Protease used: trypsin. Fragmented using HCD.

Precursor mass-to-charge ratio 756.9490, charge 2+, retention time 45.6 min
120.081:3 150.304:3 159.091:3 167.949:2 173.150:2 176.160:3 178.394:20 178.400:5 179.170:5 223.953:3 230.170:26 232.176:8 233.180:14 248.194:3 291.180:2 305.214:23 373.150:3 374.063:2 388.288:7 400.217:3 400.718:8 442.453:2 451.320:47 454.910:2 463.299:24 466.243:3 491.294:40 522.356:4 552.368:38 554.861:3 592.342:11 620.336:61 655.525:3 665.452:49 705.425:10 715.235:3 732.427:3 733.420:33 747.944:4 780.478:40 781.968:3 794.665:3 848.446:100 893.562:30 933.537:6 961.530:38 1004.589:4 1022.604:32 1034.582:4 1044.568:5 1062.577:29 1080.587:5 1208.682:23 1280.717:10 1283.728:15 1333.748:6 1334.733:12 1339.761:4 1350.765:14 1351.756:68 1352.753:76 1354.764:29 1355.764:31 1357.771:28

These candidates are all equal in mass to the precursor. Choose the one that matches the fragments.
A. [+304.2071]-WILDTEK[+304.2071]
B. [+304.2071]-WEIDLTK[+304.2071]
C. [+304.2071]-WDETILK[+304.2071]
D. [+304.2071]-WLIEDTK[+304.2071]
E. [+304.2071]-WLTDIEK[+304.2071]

Option: B; peptide: [+304.2071]-WEIDLTK[+304.2071]. The b and y ion matches total 5 for A, 12 for B, 4 for C, 6 for D and 6 for E.

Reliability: very strong, 99%
Fragment assignments: 159.09 = immonium W | 305.21 = intact tag | 451.32 = y1 | 463.30 = a1 | 491.29 = b1 | 552.37 = y2 | 592.34 = a2 | 620.34 = b2 | 665.45 = y3 | 705.43 = a3 | 733.42 = b3 | 747.94 = prec-H2O²⁺ | 780.48 = y4 | 848.45 = b4 | 893.56 = y5 | 933.54 = a5 | 961.53 = b5 | 1004.59 = y6-H2O | 1022.60 = y6 | 1034.58 = a6 | 1044.57 = b6-H2O | 1062.58 = b6